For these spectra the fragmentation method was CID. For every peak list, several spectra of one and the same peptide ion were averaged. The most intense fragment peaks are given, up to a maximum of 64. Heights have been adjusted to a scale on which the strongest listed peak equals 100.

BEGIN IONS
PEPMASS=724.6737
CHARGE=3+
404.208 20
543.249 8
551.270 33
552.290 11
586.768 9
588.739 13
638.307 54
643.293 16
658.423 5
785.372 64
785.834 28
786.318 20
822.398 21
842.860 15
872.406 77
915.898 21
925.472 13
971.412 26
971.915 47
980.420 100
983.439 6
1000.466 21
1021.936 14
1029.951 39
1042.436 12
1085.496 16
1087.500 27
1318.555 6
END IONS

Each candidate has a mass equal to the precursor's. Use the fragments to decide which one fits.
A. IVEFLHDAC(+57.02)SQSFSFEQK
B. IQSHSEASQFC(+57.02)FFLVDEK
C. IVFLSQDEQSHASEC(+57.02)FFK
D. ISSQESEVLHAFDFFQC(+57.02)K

The answer is IVEFLHDAC(+57.02)SQSFSFEQK, option A. Series b and y, matched ions: 16 for A, 2 for B, 2 for C and 1 for D.

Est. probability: 99%
Fragment assignments:
980.42 y16^2+
872.41 y7
785.37 y6
638.31 y5
971.92 y16-NH3^2+
1029.95 y17^2+
551.27 y4
785.83 y13^2+
1087.50 y9
971.41 y16-H2O^2+
1000.47 y8
915.90 y15^2+
404.21 y3
1085.50 b9
925.47 b8
586.77 b10^2+
543.25 b9^2+
1318.56 y11
983.44 y8-NH3